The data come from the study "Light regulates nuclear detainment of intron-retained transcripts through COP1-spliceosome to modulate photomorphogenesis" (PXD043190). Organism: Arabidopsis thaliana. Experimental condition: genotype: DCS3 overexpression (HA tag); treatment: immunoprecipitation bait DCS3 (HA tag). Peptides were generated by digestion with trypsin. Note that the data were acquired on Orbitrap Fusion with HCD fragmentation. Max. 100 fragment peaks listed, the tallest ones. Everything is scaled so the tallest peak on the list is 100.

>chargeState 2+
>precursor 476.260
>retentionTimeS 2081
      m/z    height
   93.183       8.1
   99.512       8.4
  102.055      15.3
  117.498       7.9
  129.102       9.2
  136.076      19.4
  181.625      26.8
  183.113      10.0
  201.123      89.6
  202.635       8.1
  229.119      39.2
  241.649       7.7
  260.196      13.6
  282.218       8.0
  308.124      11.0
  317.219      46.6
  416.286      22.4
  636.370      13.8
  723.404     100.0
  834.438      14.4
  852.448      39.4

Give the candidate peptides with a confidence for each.
VESGYVGLK
Match probability: 99%

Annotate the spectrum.
723.404 (y7+), 201.123 (a2+), 317.219 (y3+), 852.448 (y8+), 229.119 (b2+), 416.286 (y4+), 136.076 (Imm-Y), 102.055 (Imm-E), 834.438 (y8-H2O+), 636.370 (y6+), 260.196 (y2+), 308.124 (SGY internal), 129.102 (y1-H2O+)

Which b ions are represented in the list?
b2.